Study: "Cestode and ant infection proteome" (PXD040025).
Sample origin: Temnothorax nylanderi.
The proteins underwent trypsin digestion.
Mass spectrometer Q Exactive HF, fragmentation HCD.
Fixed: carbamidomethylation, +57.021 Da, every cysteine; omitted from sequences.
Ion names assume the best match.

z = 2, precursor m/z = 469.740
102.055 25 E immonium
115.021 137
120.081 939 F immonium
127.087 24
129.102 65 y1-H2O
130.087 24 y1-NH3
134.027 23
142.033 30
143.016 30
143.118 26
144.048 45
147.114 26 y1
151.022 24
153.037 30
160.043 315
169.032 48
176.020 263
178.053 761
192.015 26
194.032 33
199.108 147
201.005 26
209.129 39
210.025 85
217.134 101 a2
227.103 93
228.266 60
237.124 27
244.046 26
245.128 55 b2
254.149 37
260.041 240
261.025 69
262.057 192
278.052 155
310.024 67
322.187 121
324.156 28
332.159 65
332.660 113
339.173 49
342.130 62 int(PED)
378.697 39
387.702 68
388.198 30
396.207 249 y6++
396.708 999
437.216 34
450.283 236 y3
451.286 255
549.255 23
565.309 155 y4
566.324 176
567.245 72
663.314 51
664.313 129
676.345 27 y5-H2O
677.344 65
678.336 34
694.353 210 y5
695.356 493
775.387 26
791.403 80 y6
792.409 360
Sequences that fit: {"FPEDFRK": "near certain"}
Formula: C44H63N11O12
Matched intensity: 26%
Cleavages seen: 5 of 6
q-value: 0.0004